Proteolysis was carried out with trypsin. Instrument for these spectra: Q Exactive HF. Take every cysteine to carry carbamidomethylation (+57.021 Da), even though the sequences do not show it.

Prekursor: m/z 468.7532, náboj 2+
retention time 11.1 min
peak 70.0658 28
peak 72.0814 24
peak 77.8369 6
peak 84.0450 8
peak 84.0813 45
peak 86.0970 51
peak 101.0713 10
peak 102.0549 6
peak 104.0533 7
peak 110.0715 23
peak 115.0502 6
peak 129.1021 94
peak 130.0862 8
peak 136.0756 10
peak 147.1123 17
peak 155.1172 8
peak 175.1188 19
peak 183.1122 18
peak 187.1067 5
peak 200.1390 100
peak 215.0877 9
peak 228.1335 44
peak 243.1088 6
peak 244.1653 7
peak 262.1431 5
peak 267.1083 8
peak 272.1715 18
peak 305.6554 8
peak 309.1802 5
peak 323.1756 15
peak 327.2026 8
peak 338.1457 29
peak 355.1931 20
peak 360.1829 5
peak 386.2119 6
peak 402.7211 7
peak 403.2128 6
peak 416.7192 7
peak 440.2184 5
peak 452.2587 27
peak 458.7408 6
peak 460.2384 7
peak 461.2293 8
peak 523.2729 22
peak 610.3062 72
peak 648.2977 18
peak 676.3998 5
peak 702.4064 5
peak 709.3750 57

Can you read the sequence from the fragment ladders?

The neutral mass is 935.492 Da for the 2+ precursor at m/z 468.7532.

y series (read from the C-terminus; start 19.018, water plus a proton):
y1 175.1188: +156.1010 = R
y2 272.1715: +97.0527 = P
y3 386.2119: +114.0404 = N
y4 523.2729: +137.0610 = H
y5 610.3062: +87.0333 = S
y6 709.3750: +99.0688 = V
Whole peptide (MH+) minus the last y ion: 227.12 = tentatively A + R, or L/I + N, or Q + V, order unknown

b ladder (N-terminus first), start = proton (1.007):
b2 228.1335: +227.1262 = tentatively A + R, or L/I + N, or Q + V, order unknown
b3 327.2026: +99.0691 = V

Sequence with mass gaps: [227.1262]VSHNPR.

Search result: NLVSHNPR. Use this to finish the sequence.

227.1262: NL, 227.127 by calculation
Peptide mass: 935.494 Da (calculated).

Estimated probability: 0.99
Fragment assignments:
y1: 175.1188
y2: 272.1715
y3: 386.2119
y4: 523.2729
y4²⁺: 262.1431
y5: 610.3062
y5²⁺: 305.6554
y6: 709.3750
y6²⁺: 355.1931
b2: 228.1335
b3: 327.2026
y7-H2O²⁺: 402.7211
y7-NH3²⁺: 403.2128
a2: 200.1390
prec-NH3²⁺: 460.2384
internal VS: 187.1067
imm. P: 70.0658
imm. V: 72.0814
imm. L/I: 86.0970
imm. H: 110.0715